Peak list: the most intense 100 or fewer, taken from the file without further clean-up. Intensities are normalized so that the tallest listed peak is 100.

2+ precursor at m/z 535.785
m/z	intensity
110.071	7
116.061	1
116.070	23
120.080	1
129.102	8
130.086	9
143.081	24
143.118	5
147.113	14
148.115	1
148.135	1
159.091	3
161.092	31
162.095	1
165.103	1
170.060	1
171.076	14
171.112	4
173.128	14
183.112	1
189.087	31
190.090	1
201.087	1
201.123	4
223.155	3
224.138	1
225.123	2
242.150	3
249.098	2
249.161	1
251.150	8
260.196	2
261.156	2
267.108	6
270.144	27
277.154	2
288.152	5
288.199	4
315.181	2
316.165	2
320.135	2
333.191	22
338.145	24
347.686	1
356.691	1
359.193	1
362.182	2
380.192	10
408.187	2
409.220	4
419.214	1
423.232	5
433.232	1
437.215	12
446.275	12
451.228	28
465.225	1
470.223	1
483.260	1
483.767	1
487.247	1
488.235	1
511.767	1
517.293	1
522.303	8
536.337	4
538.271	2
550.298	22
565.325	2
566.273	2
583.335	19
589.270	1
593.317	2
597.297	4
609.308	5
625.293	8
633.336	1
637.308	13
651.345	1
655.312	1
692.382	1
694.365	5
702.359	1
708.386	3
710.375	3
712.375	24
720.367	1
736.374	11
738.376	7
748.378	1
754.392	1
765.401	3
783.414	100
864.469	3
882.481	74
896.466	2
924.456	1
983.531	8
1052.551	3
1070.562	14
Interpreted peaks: y1 147.113; y2 333.191; y3 446.275; y4 583.335; y5 712.375; y5^2+ 356.691; y6 783.414; y7 882.481; y8 983.531; b2 189.087; b3 288.152; b4 359.193; b5 488.235; b6 625.293; b7 738.376; b8 924.456; y1-18 129.102; y1-17 130.086; y2-18 315.181; y2-17 316.165; y4-18 565.325; y5-18 694.365; y5-18^2+ 347.686; y6-18 765.401; y7-18 864.469; y7-17^2+ 433.232; y8-18^2+ 483.260; b2-18 171.076; b3-18 270.144; b5-18 470.223; b7-18 720.367; a2 161.092; a6 597.297; a8 896.466; precursor 1070.562; VA-28 internal 143.118; VA internal 171.112; TV-28 internal 173.128; TV-18 internal 183.112; AE internal 201.087; TV internal 201.123; HL-28 internal 223.155; EH-18 internal 249.098; HL internal 251.150; EH internal 267.108; AEH-18 internal 320.135; AEH internal 338.145; EHL-18 internal 362.182; EHL internal 380.192; VAEH internal 437.215; AEHL internal 451.228; EHLW internal 566.273; Imm-H 110.071; Imm-W 159.091; y1 iso1 148.115; a2 iso1 162.095; b2 iso1 190.090; y8-18^2+ iso1 483.767
ID: STVAEHLWK
Match confidence: confident, 99%
Modifications: none | Intensity explained: 78% | Bond coverage: 8 of 8 | Precursor neutral mass: 1069.555 Da | Order not shown by the fragments: none

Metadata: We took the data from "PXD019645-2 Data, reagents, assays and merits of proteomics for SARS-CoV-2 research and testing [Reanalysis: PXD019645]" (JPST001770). Proteolytic enzyme: trypsin. Mass spectrometer used: Orbitrap Fusion Lumos.